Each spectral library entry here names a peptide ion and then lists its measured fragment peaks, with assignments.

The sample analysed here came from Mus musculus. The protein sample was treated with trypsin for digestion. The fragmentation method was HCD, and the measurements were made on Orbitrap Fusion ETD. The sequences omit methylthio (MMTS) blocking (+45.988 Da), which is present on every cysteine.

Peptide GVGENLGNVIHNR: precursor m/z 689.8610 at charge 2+
120.080 23
129.101 36 a2
130.085 8
132.065 8
136.075 10
147.112 11
157.096 9 b2
173.565 8
173.583 48
175.118 29 y1
183.148 11
187.070 12
187.143 8
197.128 9
199.179 23
201.122 10
211.142 11
227.174 23
228.133 9
230.076 10
233.163 14
261.159 12
280.128 8
289.160 12 y2
301.113 11 int(GEN)
311.171 8
312.154 11
359.117 11
374.241 14
409.214 14
426.217 32 y3
476.248 15
525.260 11
539.301 20 y4
605.285 12
612.322 7
633.311 10
637.334 7
638.365 13 y5
672.331 13
681.345 7 p-NH3++
718.362 8
725.383 8
734.878 7
752.406 16 y6
774.380 9
792.411 10 y7-NH3
796.373 11
805.398 16
809.431 100 y7
814.960 7
848.457 9
861.416 22
906.453 23
922.513 26 y8
926.540 8
983.554 12
1006.499 15
1019.516 13 y9-NH3
1036.554 34 y9
1051.471 7
1148.566 8 y10-NH3
1170.575 9
1222.613 17 y11
P(correct): 99%

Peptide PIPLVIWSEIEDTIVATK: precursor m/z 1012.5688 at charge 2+
120.081 5
129.102 5 y1-H2O
130.086 4 y1-NH3
136.076 4
147.113 4 y1
159.092 4 immonium W
173.564 4
173.583 25
183.149 70 a2
211.144 92 b2
213.160 4 int(LV)
248.161 9 y2
282.219 7
308.198 10 b3
310.213 100 int(PLV)
319.198 16 y3
393.288 6 a4
395.303 17
407.267 7
418.267 19 y4
421.283 19 b4
423.298 40 int(IPLV)
492.355 8 a5
520.350 28 b5
531.351 5 y5
581.383 7
605.441 5 a6
609.377 15 int(PLVIW)
632.399 12 y6
633.429 13 b6
634.441 4
696.397 5
747.429 11 y7
770.362 7
788.376 5
807.444 4
819.514 6 b7
825.452 7
843.344 4
876.468 17 y8
887.440 5
898.487 4
907.506 18 y16++
938.531 6
956.443 6
957.419 4
974.449 5
989.549 18 y9
1055.514 4
1067.574 5
1073.513 5
1118.595 19 y10
1187.612 7 y11-H2O
1205.626 62 y11
1265.651 4
1283.635 4
1373.693 9 y12-H2O
1378.718 4
1391.706 84 y12
1486.763 5
1504.791 53 y13
1603.855 16 y14
1605.847 6
1814.000 13 y16
P(correct): 99%